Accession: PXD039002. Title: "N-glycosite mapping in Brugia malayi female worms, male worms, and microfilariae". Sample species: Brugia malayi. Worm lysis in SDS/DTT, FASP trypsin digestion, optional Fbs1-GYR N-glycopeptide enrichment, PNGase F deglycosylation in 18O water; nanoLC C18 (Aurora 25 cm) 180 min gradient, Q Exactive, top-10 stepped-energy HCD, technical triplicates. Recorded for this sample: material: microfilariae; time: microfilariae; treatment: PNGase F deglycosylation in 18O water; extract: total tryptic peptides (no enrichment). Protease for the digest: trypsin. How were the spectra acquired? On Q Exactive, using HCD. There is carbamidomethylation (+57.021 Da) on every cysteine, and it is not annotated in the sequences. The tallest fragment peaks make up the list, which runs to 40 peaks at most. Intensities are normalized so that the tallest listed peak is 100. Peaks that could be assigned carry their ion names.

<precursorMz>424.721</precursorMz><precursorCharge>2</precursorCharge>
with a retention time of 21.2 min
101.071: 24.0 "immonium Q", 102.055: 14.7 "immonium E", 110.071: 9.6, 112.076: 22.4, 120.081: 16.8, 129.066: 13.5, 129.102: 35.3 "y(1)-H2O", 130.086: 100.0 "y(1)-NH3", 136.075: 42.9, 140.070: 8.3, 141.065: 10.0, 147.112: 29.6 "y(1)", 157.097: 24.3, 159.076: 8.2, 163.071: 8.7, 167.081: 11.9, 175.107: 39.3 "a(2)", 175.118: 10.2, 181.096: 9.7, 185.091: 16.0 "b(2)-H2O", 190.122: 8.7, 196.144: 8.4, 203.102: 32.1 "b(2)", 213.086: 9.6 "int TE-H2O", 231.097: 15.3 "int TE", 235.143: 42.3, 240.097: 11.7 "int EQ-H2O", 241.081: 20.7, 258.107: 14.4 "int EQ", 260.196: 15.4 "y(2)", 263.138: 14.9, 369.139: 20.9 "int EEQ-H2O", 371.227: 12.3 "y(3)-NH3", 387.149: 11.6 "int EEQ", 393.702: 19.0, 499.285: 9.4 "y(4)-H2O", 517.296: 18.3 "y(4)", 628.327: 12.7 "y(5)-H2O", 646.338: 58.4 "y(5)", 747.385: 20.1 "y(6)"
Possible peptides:
  TTEEQLK | 0.99
Modifications: none | Molecular formula: C35H61N9O15 | Calculated mass: 847.4287 Da | Intensity explained: 63% | Source protein: Bm4095 (Bm1_17505, A0A1U7F3Q3) | Taxon: Brugia malayi | Measured neutral mass: 847.427 Da